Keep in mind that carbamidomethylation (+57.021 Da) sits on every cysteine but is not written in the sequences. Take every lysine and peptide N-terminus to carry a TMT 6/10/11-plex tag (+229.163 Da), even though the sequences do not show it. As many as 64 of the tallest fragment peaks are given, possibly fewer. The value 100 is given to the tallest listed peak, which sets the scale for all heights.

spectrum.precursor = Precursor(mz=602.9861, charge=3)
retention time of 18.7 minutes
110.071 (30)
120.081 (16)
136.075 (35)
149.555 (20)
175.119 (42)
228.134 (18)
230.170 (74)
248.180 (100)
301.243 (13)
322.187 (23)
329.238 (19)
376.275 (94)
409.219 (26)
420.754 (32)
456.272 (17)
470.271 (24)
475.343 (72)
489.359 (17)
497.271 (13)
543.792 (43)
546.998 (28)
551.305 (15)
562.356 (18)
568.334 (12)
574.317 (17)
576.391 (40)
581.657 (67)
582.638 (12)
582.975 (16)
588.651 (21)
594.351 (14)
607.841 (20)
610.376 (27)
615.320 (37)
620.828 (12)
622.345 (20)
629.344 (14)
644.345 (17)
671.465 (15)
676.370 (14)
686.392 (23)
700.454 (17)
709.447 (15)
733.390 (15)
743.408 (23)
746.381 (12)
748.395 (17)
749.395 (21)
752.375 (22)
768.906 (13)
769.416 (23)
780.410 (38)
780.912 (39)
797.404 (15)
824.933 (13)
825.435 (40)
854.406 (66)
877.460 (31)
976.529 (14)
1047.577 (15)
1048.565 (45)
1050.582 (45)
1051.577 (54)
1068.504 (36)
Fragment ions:
* 376.275 = y1 +K
* 475.343 = y2 +V
* 576.391 = y3 +T
* 551.305 = b3 +GYT
* 854.406 = b6 +TSD
* 1068.504 = b8 +VD
* 752.375 = y11-NH3 2+
* 136.075 = imm Y
* 230.170 = tag ion
Peptide: GYTTSDVDYTVK [secure, 98%]
Molecular formula: C75[13C]8H129N15[15N]2O27
Calculated monoisotopic mass: 1805.9453 Da
Mass error: -4.9 ppm
Backbone bonds with an ion: 6 of 11
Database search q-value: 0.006
Protein: Alkaline phosphatase (CTHT_0001280, G0RZ10)
Protein positions: 136-147
Species: Chaetomium thermophilum
Order not shown by the fragments: G1-T3, T4-D6, V7-D8

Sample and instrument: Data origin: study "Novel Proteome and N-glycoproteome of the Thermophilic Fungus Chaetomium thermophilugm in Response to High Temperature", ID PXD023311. The analysed material came from Thermochaetoides thermophila. Sample conditions: strain: CGMCC 3.17990; material: mycelium; medium: CCM medium; time: 3 days growth; temperature: 30, 50 and 55 °C mixed in one TMT set; fraction: 13. enzyme=trypsin. Fragmentation was carried out by HCD, with Q Exactive Plus as the instrument.